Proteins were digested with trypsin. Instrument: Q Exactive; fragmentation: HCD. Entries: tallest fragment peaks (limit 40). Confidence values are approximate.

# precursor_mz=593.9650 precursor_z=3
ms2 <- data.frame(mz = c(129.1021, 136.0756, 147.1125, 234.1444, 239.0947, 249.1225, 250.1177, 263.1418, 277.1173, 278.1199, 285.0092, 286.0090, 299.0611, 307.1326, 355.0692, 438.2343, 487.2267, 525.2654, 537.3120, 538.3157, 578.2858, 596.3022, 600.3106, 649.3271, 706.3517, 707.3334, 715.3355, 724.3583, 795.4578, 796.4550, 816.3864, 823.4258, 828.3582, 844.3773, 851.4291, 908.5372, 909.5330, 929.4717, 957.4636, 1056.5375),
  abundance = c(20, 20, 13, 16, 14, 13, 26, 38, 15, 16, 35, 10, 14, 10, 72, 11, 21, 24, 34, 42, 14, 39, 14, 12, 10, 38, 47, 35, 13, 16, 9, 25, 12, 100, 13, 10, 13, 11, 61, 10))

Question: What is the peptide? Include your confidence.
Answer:
#1 RTDNLDELVQASGFSK, 0.99

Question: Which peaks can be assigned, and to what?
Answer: b7 = 844.3773 | b8 = 957.4636 | b6 = 715.3355 | y6 = 596.3022 | y7-NH3 = 707.3334 | y7 = 724.3583 | y8 = 823.4258 | y5 = 525.2654 | b4 = 487.2267 | y1-H2O = 129.1021 | y2 = 234.1444 | b5 = 600.3106 | y1 = 147.1125 | a8 = 929.4717 | y4 = 438.2343 | y7-H2O = 706.3517 | b9 = 1056.5375 | a7 = 816.3864

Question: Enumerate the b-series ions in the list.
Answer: b4, b5, b6, b7, b8 and b9.

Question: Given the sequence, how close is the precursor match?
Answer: By calculation the m/z is 593.9672, which means an error of -3.8 ppm.

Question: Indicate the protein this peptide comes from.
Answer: Serine/threonine-protein kinase RIO2 (RIO2, P40160), residues 317 to 332.